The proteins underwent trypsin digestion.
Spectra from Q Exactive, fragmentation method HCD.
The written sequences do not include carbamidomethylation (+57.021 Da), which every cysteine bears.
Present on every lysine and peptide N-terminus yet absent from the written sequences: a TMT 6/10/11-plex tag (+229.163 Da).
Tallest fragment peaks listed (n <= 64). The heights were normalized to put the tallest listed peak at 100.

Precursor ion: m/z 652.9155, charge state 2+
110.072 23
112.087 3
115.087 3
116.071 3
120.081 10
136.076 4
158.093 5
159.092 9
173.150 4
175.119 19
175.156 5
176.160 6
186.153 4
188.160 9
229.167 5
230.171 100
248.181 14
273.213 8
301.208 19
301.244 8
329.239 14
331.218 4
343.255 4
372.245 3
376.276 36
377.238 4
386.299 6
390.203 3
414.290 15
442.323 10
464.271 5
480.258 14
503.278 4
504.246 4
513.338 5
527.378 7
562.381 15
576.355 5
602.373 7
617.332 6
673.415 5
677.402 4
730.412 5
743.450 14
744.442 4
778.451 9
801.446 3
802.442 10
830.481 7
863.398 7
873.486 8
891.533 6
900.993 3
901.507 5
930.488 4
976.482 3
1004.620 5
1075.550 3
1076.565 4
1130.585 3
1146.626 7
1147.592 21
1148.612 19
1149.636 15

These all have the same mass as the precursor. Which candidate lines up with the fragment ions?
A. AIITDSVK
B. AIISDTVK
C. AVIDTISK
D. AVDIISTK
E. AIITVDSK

The answer is AIITDSVK, option A. Matched fragment ions of the b and y series: 11 for A, 8 for B, 3 for C, 3 for D and 8 for E.

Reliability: confident, 99%
Assigned peaks:
230.17: whole tag
273.21: a1
301.21: b1
376.28: y1
386.30: a2
414.29: b2
527.38: b3
562.38: y3
677.40: y4
743.45: b5
778.45: y5
830.48: b6
891.53: y6
1004.62: y7
Apparently also in the isolation window: CNLLAEK/2 at m/z 653.39, with b2 504.25, y3 576.36, b3 617.33, b4 730.41, b5 801.45, b6 930.49